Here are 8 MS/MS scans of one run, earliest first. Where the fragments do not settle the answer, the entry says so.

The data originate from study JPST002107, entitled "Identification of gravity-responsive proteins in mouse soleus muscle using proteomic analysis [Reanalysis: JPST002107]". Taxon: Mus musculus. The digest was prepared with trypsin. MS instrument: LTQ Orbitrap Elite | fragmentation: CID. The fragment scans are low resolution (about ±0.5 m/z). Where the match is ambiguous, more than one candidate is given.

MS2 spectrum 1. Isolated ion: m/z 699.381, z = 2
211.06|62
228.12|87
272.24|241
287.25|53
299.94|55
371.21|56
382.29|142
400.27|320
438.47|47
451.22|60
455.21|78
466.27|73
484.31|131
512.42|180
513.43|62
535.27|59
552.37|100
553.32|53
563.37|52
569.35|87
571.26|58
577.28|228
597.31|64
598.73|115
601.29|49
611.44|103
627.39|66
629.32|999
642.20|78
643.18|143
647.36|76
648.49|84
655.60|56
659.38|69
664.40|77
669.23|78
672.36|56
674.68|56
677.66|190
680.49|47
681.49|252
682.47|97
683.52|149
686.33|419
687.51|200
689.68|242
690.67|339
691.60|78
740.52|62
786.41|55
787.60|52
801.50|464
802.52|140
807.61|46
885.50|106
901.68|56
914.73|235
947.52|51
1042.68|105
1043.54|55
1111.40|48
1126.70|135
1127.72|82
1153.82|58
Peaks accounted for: 272.24 [y2], 400.27 [y3], 686.33 [y5], 801.50 [y6], 914.73 [y7], 1042.68 [y8], 643.18 [y10^2+], 228.12 [b2], 484.31 [b4], 597.31 [b5], 1126.70 [b9], 382.29 [y3-H2O], 466.27 [b4-H2O], 690.67 [p-H2O^2+], 687.51 [y5 isotope], 802.52 [y6 isotope], 1043.54 [y8 isotope], 1127.72 [b9 isotope]
Call: INQQLDTK(cam)QPR
How sure: uncertain
Other possibilities: INQQLD(cam)TKQPR [outside chance]
Too few site-determining ions to place the modification firmly.

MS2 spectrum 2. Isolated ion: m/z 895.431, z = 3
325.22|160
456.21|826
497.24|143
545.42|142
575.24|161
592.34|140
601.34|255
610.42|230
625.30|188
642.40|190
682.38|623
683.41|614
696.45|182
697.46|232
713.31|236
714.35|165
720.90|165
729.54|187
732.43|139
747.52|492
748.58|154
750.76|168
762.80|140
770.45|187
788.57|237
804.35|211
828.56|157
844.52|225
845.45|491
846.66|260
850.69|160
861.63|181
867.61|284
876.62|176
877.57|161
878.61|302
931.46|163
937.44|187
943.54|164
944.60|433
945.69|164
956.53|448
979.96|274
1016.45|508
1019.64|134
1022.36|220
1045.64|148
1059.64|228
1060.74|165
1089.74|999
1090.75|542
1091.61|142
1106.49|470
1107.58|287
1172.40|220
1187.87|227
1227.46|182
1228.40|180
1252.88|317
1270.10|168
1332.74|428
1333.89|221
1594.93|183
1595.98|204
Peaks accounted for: 861.63 [y7], 1252.88 [y10], 828.56 [b9-H2O], 545.42 [b11^2+ or y9^2+], 729.54 [b8-H2O or y6-H2O], 747.52 [b8 or y6], 1089.74 [y9 or b11], 1595.98 [y13 or b15]
Call: TEGGTTVTVKDDQ(deam)VYPMNPPKYDK
How sure: outside chance
Other possibilities: TEGGTTVTVKDDQVYPMN(deam)PPKYDK [outside chance]
Too few site-determining ions to place the modification firmly.

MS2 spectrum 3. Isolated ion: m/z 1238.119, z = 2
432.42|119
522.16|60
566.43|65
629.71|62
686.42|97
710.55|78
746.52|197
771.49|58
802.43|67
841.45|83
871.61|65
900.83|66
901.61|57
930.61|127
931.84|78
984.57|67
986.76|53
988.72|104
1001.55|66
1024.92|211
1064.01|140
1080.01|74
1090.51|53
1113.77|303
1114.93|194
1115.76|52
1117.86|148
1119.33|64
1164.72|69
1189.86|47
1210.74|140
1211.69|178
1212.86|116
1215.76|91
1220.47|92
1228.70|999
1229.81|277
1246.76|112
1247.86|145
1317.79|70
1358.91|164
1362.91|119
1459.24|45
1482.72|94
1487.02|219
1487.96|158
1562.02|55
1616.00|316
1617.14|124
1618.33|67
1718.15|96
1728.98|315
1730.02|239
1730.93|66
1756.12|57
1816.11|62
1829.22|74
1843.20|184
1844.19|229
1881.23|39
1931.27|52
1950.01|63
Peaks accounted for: 432.42 [y4], 746.52 [y7], 988.72 [y9], 1117.86 [y10], 1246.76 [y11], 1562.02 [y14], 1718.15 [y15], 629.71 [b5], 1358.91 [b11], 1844.19 [b15], 1829.22 [y16-H2O], 1931.27 [y17-NH3], 1211.69 [b10-H2O], 1816.11 [a15], 1228.70 [p-H2O^2+]
Call: IK(cm)EVTERAEDEEEINAELTAK
How sure: outside chance

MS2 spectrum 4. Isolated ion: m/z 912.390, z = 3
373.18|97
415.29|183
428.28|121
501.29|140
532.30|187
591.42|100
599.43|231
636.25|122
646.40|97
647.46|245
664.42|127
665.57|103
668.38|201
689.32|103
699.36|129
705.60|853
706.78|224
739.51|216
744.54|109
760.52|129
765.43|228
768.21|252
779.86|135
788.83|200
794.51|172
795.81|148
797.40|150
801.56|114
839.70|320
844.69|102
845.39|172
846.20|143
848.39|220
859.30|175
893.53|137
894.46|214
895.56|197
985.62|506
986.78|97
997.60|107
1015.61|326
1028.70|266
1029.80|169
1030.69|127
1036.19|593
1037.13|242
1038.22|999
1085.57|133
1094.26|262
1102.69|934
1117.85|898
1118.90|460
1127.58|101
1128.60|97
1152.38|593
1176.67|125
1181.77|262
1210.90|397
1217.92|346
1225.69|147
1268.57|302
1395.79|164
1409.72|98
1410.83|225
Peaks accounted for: 532.30 [y4], 647.46 [y5], 760.52 [y6], 689.32 [y12^2+], 848.39 [y15^2+], 985.62 [y17^2+], 1117.85 [y19^2+], 1210.90 [y21^2+], 373.18 [b4], 501.29 [b5], 664.42 [b6], 765.43 [b7], 1102.69 [b20^2+], 636.25 [a6], 1036.19 [y18^2+ or b19-H2O^2+]
Call: SDIGQYTC(cam)DC(cam)GTDQ(deam)TSGKLDIEDR
How sure: probable
Calculated mass: 2734.1334 Da
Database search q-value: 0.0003

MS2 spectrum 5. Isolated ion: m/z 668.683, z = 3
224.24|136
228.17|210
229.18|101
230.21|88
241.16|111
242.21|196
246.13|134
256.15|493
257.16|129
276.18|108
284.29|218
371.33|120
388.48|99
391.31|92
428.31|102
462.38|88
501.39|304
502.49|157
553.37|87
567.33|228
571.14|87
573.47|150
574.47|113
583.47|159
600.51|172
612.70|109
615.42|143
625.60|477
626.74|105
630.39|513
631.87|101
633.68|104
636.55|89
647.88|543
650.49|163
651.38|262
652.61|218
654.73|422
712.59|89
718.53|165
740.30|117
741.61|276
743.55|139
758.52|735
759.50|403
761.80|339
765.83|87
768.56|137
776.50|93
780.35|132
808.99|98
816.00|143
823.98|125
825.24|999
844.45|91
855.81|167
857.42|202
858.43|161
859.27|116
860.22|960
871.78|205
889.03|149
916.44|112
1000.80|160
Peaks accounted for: 501.39 [y4], 630.39 [y5], 758.52 [y6], 825.24 [y13^2+], 889.03 [y14^2+], 228.17 [b2], 857.42 [b7], 567.33 [b9^2+], 808.99 [b13^2+], 242.21 [y2-H2O], 743.55 [b12-H2O^2+], 759.50 [y6 isotope]
Call: (carb)-ALKDEEKM(ox)ELQEIQLK
How sure: favoured
Other possibilities: ALKDEEK(carb)M(ox)ELQEIQLK [outside chance]
Too few site-determining ions to place the modification firmly.

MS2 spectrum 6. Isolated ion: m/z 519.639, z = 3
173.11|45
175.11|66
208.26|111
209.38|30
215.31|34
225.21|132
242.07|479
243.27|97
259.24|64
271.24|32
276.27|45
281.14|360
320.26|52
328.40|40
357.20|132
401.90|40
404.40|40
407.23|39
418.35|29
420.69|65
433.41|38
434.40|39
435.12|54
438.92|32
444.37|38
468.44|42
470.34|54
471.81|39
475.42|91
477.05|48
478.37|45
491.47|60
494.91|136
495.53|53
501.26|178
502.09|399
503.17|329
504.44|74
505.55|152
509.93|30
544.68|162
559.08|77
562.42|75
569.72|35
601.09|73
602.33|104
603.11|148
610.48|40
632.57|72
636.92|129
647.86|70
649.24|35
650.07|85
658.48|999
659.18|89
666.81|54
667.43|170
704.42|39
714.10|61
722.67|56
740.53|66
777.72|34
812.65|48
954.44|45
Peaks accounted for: 504.44 [y4], 632.57 [y5], 494.91 [y8^2+], 544.68 [y9^2+], 601.09 [y10^2+], 658.48 [y11^2+], 722.67 [y12^2+], 242.07 [b2], 357.20 [b3], 470.34 [b4], 812.65 [b7], 225.21 [b2-NH3], 667.43 [b6-NH3]
Call: LQDLVDKLQSK(carb)VK
How sure: uncertain
Other possibilities: LQDLVDKLQSKVK(carb) [outside chance]
Too few site-determining ions to place the modification firmly.

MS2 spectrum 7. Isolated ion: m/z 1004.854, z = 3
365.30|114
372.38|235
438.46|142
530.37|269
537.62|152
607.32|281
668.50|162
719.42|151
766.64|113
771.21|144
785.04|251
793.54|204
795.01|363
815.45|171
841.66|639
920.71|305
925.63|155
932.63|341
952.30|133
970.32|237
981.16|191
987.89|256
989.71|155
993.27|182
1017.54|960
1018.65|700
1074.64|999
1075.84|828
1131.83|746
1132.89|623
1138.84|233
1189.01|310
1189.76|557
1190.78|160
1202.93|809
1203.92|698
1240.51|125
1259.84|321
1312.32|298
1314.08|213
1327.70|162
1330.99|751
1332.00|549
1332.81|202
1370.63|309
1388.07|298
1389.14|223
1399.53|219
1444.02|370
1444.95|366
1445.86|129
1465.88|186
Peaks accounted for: 920.71 [y9], 1017.54 [y10], 1131.83 [y11], 1202.93 [y12], 1330.99 [y13], 1444.02 [y14], 372.38 [y4-NH3], 668.50 [b6-NH3], 989.71 [b18-H2O^2+], 607.32 [y6 or b11^2+], 1018.65 [y10 isotope], 1132.89 [y11 isotope], 1332.00 [y13 isotope], 1444.95 [y14 isotope]
Call: K(cm)DQTPGKGTLEDQIIQANPALEAFGNAK
How sure: outside chance
Other possibilities: KDQTPGK(cm)GTLEDQIIQANPALEAFGNAK [outside chance]
Too few site-determining ions to place the modification firmly.

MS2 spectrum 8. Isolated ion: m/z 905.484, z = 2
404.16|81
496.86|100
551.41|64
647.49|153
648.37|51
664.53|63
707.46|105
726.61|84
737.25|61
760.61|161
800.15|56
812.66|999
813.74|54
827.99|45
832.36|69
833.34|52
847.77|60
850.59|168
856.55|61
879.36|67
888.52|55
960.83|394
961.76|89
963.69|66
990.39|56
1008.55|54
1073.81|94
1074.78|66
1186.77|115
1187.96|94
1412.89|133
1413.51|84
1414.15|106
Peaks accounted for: 404.16 [y4], 647.49 [y6], 760.61 [y7], 960.83 [y9], 1073.81 [y10], 1186.77 [y11], 1412.89 [y13], 812.66 [y15^2+], 737.25 [b7], 850.59 [b8], 856.55 [y8-NH3], 648.37 [y6 isotope], 961.76 [y9 isotope], 1074.78 [y10 isotope], 1187.96 [y11 isotope]
Call: VSPNPELLSLLQN(deam)AEGK
How sure: favoured
Other possibilities: VSPNPELLSLLQ(deam)NAEGK [outside chance]
Too few site-determining ions to place the modification firmly.